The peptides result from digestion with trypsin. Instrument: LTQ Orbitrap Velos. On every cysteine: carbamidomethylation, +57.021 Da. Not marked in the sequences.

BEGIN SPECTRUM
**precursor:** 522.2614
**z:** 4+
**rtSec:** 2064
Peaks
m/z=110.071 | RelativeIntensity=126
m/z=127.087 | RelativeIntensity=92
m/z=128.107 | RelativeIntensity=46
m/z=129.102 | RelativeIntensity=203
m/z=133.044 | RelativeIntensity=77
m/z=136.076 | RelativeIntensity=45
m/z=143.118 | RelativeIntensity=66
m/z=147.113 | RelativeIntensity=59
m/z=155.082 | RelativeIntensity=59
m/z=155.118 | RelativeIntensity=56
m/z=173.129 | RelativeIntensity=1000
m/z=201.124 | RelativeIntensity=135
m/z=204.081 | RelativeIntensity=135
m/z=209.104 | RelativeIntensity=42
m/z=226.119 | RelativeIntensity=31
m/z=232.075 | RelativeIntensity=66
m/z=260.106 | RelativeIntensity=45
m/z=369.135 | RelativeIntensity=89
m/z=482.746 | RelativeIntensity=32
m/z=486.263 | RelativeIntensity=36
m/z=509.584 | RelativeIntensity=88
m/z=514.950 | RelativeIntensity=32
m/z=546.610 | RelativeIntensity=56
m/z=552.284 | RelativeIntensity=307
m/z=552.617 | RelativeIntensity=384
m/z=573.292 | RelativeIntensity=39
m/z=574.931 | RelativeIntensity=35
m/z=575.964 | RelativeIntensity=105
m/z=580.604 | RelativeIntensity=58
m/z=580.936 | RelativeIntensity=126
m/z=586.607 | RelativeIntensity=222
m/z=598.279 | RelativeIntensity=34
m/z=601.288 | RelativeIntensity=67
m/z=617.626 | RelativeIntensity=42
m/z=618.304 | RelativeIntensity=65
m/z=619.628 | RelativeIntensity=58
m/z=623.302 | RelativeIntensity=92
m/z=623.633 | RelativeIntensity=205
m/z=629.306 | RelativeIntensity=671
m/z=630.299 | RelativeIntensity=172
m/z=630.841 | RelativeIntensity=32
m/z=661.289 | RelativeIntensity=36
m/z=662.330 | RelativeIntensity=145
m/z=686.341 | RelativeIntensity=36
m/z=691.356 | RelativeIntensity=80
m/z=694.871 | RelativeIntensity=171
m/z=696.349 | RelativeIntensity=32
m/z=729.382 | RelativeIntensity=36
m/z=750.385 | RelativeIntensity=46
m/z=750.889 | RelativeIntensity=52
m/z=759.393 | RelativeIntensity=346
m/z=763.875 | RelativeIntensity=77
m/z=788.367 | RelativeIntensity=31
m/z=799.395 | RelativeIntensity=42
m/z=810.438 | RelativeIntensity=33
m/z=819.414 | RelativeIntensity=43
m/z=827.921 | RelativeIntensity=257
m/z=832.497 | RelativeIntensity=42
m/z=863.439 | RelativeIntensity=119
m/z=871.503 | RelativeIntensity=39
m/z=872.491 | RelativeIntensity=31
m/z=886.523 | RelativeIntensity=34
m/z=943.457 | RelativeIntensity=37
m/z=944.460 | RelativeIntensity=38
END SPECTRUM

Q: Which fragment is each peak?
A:
- y1, 147.113
- y5, 691.356
- y11++, 694.871
- y12++, 759.393
- y13++, 827.921
- y13+++, 552.284
- y14++, 863.439
- y14+++, 575.964
- y15++, 943.457
- y15+++, 629.306
- y16+++, 662.330
- b2, 201.124
- y1-H2O, 129.102
- y6-H2O, 788.367
- y12-H2O++, 750.385
- y13-NH3++, 819.414
- a2, 173.129
- CA-CO internal, 204.081
- AH internal, 209.104
- CA internal, 232.075
- VC internal, 260.106
- CAH internal, 369.135
- Imm-H, 110.071
- Imm-C(cam), 133.044
- y13+++ isotope, 552.617
- y12-H2O++ isotope, 750.889

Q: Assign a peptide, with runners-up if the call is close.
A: TVCAHEELLRADLCRDK
How sure: secure, 99%